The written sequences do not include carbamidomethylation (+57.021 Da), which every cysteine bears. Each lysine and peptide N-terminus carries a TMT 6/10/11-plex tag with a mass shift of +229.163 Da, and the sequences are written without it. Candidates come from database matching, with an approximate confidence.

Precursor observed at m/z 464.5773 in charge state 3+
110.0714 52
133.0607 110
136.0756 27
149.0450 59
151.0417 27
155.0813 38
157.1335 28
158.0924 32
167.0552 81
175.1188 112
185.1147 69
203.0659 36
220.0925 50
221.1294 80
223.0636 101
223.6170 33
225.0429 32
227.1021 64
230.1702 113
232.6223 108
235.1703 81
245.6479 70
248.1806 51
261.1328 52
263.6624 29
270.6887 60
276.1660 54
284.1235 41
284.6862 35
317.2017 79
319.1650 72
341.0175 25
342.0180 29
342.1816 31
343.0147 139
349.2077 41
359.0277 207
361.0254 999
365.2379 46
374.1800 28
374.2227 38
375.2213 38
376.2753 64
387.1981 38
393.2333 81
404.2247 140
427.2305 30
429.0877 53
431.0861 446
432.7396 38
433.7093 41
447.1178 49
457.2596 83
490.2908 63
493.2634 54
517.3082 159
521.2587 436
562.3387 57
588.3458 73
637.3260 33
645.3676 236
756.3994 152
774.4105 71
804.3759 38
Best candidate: SM(ox)GPEGAIQTR, confident
Monoisotopic mass: 1390.7078 Da | Precursor mass error: +1.7 ppm | Share of listed intensity explained: 33% | Backbone bonds with an ion: 9 of 10 | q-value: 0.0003 | Observed mass: 1390.710 Da
What each peak is: y1-17 at 158.0924; y1 at 175.1188; intact tag at 230.1702; y2 at 276.1660; internal GPE at 284.1235; b1 at 317.2017; y3-17 at 387.1981; y3 at 404.2247; y8-18(2+) at 427.2305; b3-64 at 457.2596; a3 at 493.2634; y4 at 517.3082; b3 at 521.2587; y5 at 588.3458; y6 at 645.3676; y7-18 at 756.3994; y7 at 774.4105; b6 at 804.3759

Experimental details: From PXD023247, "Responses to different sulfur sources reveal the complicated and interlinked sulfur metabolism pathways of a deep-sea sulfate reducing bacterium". The sample material stems from Oceanidesulfovibrio marinus. The sample: run type: fraction series; strain: CS1; material: cells. Proteins were subjected to digestion with trypsin. Setup: Q Exactive Plus, HCD.